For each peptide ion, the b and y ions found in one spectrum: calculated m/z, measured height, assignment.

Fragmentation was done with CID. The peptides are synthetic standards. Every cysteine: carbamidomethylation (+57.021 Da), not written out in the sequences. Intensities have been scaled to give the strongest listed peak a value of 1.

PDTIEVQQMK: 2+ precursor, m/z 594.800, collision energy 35
BEGIN PEAKS
213.087; 0.16 = b2
278.153; 0.05 = y2
314.135; 0.27 = b3
381.694; 0.14 = y6^2+
406.212; 0.11 = y3
427.219; 0.11 = b4
488.760; 0.02 = y8^2+
534.270; 0.33 = y4
546.274; 0.01 = y9^2+
556.261; 0.24 = b5
633.339; 0.45 = y5
655.330; 0.18 = b6
762.381; 1.00 = y6
783.388; 0.08 = b7
875.466; 0.26 = y7
911.447; 0.07 = b8
976.513; 0.40 = y8
1042.487; 0.08 = b9
1091.540; 0.12 = y9
END PEAKS

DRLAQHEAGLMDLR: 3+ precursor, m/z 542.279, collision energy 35
BEGIN PEAKS
175.119; 0.02 = y1
288.203; 0.43 = y2
361.191; 0.08 = b6^2+
403.230; 0.03 = y3
425.712; 0.26 = b7^2+
452.731; 0.01 = y8^2+
456.257; 0.02 = b4
461.230; 0.10 = b8^2+
489.741; 0.09 = b9^2+
521.261; 0.02 = y9^2+
534.270; 0.04 = y4
546.283; 0.02 = b10^2+
584.315; 0.07 = b5
585.290; 0.02 = y10^2+
611.803; 0.04 = b11^2+
647.354; 0.02 = y5
669.317; 1.00 = b12^2+
704.376; 0.14 = y6
721.374; 0.05 = b6
775.413; 0.14 = y7
850.417; 0.02 = b7
904.456; 0.04 = y8
END PEAKS

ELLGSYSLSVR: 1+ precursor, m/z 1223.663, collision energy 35
BEGIN PEAKS
361.219; 0.02 = y3
474.303; 0.07 = y4
500.271; 0.01 = b5
561.336; 0.07 = y5
663.335; 0.02 = b6
724.399; 0.08 = y6
750.367; 0.03 = b7
811.431; 0.07 = y7
863.451; 0.02 = b8
868.452; 0.10 = y8
981.536; 0.08 = y9
1094.620; 1.00 = y10
END PEAKS

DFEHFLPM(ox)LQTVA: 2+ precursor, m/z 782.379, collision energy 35
BEGIN PEAKS
418.230; 0.01 = y4
529.204; 0.01 = b4
531.314; 0.01 = y5
637.797; 0.07 = b10^2+
676.273; 0.07 = b5
688.321; 0.36 = b11^2+
724.866; 0.03 = y12^2+
737.855; 1.00 = b12^2+
775.402; 0.12 = y7
789.357; 0.17 = b6
888.486; 0.01 = y8
1033.445; 0.03 = b8
1035.554; 0.03 = y9
1146.529; 0.06 = b9
1274.587; 0.07 = b10
1375.635; 0.01 = b11
END PEAKS